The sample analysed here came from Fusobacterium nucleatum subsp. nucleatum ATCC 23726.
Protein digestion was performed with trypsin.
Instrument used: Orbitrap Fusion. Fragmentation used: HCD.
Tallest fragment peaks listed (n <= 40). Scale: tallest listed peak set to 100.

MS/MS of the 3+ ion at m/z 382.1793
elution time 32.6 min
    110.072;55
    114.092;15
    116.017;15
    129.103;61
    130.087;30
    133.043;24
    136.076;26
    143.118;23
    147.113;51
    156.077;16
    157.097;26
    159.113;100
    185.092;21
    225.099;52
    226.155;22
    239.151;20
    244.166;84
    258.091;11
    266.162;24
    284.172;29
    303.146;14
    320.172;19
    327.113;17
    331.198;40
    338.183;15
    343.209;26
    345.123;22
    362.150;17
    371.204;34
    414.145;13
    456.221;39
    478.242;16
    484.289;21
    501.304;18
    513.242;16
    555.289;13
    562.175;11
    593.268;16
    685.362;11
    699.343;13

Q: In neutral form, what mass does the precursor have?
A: It comes to 1143.516 Da, via (m/z − 1.00728) × 3.

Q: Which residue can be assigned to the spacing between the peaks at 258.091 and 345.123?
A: Gap 87.032: serine (S), residue mass 87.032.

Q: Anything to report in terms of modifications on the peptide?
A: Yes. What should be reported: carbamidomethylation on C1 and carbamidomethylation on C4.

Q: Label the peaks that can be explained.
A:
* 110.07 = H immonium
* 129.10 = y(1)-H2O+
* 130.09 = y(1)-NH3+
* 133.04 = a(1)+
* 147.11 = y(1)+
* 258.09 = b(2)+
* 266.16 = y(2)-H2O+
* 284.17 = y(2)+
* 320.17 = int LSH-H2O
* 327.11 = b(3)-H2O+
* 338.18 = int LSH
* 345.12 = b(3)+
* 371.20 = y(3)+
* 484.29 = y(4)+
* 562.18 = b(5)+

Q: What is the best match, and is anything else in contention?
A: C(+57.02)PSC(+57.02)GVLSHK
Match confidence: 99%

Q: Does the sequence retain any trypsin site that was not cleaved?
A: No missed cleavages.